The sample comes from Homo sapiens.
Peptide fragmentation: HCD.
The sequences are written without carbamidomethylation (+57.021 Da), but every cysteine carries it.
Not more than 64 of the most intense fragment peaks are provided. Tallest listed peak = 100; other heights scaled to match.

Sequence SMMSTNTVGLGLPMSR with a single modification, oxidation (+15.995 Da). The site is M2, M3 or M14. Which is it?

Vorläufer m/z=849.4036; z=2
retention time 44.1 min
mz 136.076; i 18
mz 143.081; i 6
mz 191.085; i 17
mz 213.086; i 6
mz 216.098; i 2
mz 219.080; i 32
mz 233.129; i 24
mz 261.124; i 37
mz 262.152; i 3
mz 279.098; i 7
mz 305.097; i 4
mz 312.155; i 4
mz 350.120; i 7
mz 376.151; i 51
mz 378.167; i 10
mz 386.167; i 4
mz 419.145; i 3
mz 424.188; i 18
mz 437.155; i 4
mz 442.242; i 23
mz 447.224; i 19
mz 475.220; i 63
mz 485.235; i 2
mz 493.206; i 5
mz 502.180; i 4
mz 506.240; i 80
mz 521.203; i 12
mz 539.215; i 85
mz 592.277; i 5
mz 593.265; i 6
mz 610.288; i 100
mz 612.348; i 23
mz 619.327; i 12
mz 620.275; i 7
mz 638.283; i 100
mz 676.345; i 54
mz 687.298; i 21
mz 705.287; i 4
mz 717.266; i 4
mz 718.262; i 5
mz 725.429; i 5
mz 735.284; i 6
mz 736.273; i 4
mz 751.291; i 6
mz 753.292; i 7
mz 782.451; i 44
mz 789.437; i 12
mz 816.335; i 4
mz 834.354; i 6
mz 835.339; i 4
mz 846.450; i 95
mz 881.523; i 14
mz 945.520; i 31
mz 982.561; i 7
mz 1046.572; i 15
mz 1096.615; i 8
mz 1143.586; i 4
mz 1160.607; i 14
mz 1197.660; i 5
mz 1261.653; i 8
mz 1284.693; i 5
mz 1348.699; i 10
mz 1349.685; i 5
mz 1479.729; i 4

Localized to M14: SMMSTNTVGLGLPM(ox)SR. y4 at 506.240, y6 at 676.345 and y8 at 846.450: consistent with M14, not with M3. Ion(s) y4 at 506.240, y6 at 676.345 and y8 at 846.450: match for M14, no match for M2.

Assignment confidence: 0.99
Peak annotations:
262.152  y2
506.240  y4
619.327  y5
676.345  y6
789.437  y7
846.450  y8
945.520  y9
1046.572  y10
1160.607  y11
1261.653  y12
1348.699  y13
1479.729  y14
219.080  b2
350.120  b3
437.155  b4
753.292  b7
442.242  y4-64
612.348  y6-64
725.429  y7-64
782.451  y8-64
881.523  y9-64
1096.615  y11-64
1143.586  y11-17
1197.660  y12-64
1284.693  y13-64
419.145  b4-18
735.284  b7-18
736.273  b7-17
834.354  b8-18
835.339  b8-17
191.085  a2